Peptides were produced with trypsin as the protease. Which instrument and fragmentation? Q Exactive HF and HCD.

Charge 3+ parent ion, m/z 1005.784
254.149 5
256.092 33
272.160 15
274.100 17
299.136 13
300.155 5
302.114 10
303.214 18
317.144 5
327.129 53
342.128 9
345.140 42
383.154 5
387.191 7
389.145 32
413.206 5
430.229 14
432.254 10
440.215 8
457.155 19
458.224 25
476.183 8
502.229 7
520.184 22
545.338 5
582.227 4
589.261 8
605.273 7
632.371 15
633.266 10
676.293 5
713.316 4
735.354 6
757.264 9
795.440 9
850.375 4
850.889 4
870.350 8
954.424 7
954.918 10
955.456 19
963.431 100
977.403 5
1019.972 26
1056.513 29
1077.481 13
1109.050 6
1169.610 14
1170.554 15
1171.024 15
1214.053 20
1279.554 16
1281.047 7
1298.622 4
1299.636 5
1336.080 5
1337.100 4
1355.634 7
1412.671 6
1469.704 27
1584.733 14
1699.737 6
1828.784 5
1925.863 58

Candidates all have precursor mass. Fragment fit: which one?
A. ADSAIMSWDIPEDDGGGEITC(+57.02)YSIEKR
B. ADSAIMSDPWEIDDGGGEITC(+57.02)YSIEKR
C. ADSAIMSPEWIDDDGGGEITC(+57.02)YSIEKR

A - ADSAIMSWDIPEDDGGGEITC(+57.02)YSIEKR. Looking at matched b and y ions, we get 29 for A, 23 for B and 23 for C.

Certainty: 0.99
Ion assignments:
- 963.431: y17++
- 1925.863: y17
- 327.129: b4-H2O
- 345.140: b4
- 256.092: b3-H2O
- 389.145: internal SWD
- 1056.513: y8
- 1469.704: y13
- 1019.972: y18++
- 458.224: b5
- 520.184: internal MSWD
- 1214.053: y21++
- 457.155: internal PEDD
- 955.456: y7
- 303.214: y2
- 274.100: b3
- 1279.554: y22++
- 272.160: internal SAI
- 632.371: y5
- 430.229: a5
- 1584.733: y14
- 1169.610: y9
- 1077.481: y19++
- 432.254: y3
- 954.918: y17-NH3++
- 302.114: internal WD
- 342.128: internal PED
- 795.440: y6
- 589.261: b6
- 440.215: b5-H2O
- 954.424: y17-H2O++
- 502.229: internal SWDI
- 735.354: y13++
- 1412.671: y12
- 1699.737: y15
- 1299.636: y10 iso1
- 676.293: b7
- 1336.080: y23++
- 977.403: b9
- 545.338: y4
- 317.144: a4
- 300.155: internal GEI
- 254.149: internal SAI-H2O
- 1828.784: y16
- 1298.622: y10
- 850.375: y15++